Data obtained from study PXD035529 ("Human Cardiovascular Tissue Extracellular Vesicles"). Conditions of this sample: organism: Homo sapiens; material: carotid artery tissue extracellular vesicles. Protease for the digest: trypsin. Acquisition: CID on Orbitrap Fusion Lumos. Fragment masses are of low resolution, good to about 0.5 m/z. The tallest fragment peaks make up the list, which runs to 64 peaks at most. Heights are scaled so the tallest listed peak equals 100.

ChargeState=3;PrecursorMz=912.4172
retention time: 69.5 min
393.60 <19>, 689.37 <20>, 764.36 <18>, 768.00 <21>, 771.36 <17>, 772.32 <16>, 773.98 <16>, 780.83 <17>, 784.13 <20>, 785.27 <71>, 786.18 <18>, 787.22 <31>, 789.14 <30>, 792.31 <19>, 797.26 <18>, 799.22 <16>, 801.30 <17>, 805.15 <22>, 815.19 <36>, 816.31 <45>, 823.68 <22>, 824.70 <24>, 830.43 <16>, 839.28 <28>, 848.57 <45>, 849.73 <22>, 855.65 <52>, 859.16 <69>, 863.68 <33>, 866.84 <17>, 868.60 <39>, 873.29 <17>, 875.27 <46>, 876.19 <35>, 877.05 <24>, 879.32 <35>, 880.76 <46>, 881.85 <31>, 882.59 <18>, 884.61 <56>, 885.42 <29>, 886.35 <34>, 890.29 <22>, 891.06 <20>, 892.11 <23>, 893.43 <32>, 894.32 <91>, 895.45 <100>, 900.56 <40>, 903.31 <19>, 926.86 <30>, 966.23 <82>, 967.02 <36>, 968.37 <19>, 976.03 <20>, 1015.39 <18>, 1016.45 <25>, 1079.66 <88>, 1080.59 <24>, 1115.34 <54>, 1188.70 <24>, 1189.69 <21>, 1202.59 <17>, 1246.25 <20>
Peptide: EDDFAGAVYIYHGDAGGIVPQYSM(diox)K [35%]
Observed mass: 2734.230 Da
Matched peaks: y6 = 785.27, y6 M+1 = 786.18, b8 = 805.15, y16++ or y7 = 884.61, b18++ = 926.86, y17++ = 966.23, b9 = 968.37, b19++ = 976.03, y18++ or b20-H2O++ = 1015.39, y20++ = 1079.66, y21++ = 1115.34, y22++ = 1188.70, y23++ = 1246.25